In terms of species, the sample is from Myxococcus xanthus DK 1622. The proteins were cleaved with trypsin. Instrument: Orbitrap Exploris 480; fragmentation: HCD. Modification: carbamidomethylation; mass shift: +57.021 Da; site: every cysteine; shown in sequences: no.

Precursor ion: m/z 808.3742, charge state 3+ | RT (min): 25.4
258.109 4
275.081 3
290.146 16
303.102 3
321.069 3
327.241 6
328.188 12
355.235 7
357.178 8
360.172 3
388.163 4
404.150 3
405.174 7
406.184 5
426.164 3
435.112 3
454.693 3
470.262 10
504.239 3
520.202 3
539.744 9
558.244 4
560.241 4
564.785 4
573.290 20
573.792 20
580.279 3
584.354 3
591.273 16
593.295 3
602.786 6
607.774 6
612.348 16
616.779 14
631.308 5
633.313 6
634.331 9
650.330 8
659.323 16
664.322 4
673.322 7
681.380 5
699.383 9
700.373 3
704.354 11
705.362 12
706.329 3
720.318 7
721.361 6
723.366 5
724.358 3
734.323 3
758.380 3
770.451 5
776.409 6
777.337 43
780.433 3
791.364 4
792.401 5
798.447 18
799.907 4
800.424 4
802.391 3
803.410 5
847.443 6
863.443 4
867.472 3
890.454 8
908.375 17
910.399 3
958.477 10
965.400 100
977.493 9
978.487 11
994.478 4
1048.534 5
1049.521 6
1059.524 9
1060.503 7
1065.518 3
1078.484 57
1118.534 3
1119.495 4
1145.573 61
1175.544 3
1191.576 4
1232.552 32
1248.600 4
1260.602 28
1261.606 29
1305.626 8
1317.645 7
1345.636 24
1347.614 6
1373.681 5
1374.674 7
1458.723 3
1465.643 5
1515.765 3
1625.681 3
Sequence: VRDAGISVCCGGIIGMGESVDDR
Estimated confidence: confident
Not ruled out: none
PTMs: only the fixed ones | Precursor error: -1.3 ppm | Protein: Biotin synthase (bioB, Q1DCV9) | Residues: 207-229 | Species: Myxococcus xanthus | Order not shown by the fragments: V1-I6, D22-R23
Fragment assignments: 290.146 y2 | 405.174 y3 | 504.239 y4 | 591.273 y5 | 720.318 y6 | 777.337 y7 | 908.375 y8 | 454.693 y8++ | 965.400 y9 | 1078.484 y10 | 539.744 y10++ | 1191.576 y11 | 1248.600 y12 | 1305.626 y13 | 1465.643 y14 | 1625.681 y15 | 612.348 b6 | 699.383 b7 | 798.447 b8 | 958.477 b9 | 1175.544 b11 | 1232.552 b12 | 616.779 b12++ | 1345.636 b13 | 673.322 b13++ | 1458.723 b14 | 758.380 b15++ | 780.433 b8-H2O | 607.774 b12-H2O++ | 664.322 b13-H2O++ | 584.354 a6 | 770.451 a8 | 1317.645 a13 | 275.081 int. CGG | 321.069 int. CC | 357.178 int. DAGI | 388.163 int. CGGI | 435.112 int. CCGG
Looks chimeric with: AAVIDPASSVANLCAR (2+, m/z 807.92): 355.235 b4 | 406.184 y3 | 470.262 b5 | 633.313 y5 | 704.354 y6 | 890.454 y8 | 1145.573 y11 | 1260.602 y12 | 1373.681 y13